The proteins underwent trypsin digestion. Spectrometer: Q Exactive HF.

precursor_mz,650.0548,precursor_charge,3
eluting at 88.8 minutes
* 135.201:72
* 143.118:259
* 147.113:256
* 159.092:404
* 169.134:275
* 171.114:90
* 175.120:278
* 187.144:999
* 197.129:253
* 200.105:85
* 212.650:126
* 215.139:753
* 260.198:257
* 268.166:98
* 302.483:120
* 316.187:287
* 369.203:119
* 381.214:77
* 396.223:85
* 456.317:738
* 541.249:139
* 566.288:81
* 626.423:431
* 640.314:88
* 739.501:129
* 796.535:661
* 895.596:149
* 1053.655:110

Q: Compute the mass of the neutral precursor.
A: 1947.143 Da, found by subtracting 1.00728 from the m/z and multiplying the difference by 3.

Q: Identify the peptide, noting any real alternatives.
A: TLTPSPVAQSAVGLGLPVIK, very strong

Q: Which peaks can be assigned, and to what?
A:
143.118: internal VA-CO
147.113: y1
171.114: internal VA
187.144: a2
197.129: b2-H2O
215.139: b2
260.198: y2
268.166: internal PVA
316.187: b3
381.214: internal PSPV
396.223: internal PVAQ
456.317: y4
626.423: y6
739.501: y7
796.535: y8
895.596: y9
1053.655: y11

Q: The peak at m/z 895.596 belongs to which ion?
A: The ion y9 accounts for m/z 895.596: the last 9 residues (VGLGLPVIK), charge 1+.

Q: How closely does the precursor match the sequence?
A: Theory gives m/z 650.0541; the error is then +1.1 ppm.

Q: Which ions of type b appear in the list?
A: b2 and b3.

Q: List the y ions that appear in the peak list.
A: y1, y2, y4, y6, y7, y8, y9 and y11.